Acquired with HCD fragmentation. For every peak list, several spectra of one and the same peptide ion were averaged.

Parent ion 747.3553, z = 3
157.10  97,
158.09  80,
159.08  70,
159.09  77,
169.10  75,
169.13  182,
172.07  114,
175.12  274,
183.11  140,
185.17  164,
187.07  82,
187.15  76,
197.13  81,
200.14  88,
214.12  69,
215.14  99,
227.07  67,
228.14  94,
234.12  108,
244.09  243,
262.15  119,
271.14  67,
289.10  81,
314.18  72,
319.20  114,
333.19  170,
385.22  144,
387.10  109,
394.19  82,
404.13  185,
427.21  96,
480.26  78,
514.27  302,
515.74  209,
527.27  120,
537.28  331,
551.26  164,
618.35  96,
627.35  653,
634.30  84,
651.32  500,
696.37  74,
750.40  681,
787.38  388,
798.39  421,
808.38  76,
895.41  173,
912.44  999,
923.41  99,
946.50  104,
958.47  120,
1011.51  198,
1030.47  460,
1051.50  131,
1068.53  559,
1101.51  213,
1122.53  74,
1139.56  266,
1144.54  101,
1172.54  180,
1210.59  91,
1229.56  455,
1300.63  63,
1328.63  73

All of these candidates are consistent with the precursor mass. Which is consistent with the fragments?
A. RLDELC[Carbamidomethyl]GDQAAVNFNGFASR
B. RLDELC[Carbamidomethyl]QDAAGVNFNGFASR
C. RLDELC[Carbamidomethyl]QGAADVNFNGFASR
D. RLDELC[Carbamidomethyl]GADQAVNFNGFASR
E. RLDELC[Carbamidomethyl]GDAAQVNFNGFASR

Choice B (RLDELC[Carbamidomethyl]QDAAGVNFNGFASR).

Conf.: confident, 99%
What each peak is:
- 157.10: internal GV
- 158.09: y1-NH3
- 159.08: internal AS
- 172.07: internal NG
- 175.12: y1
- 187.07: internal DA
- 214.12: internal VN
- 228.14: internal AGV
- 244.09: internal QD
- 262.15: y2
- 271.14: internal GVN
- 289.10: internal C[Carbamidomethyl]Q
- 314.18: b5²⁺
- 333.19: y3
- 385.22: b3
- 394.19: b6²⁺
- 404.13: internal C[Carbamidomethyl]QD
- 480.26: y4
- 514.27: b4
- 515.74: b8²⁺
- 537.28: y5
- 551.26: b9²⁺
- 627.35: b5
- 634.30: y6-NH3
- 651.32: y6
- 787.38: b6
- 798.39: y7
- 895.41: y8-NH3
- 912.44: y8
- 1011.51: y9
- 1030.47: b8
- 1051.50: y10-NH3
- 1068.53: y10
- 1101.51: b9
- 1122.53: y11-NH3
- 1139.56: y11
- 1144.54: a10
- 1172.54: b10
- 1210.59: y12
- 1229.56: b11
- 1300.63: a12
- 1328.63: b12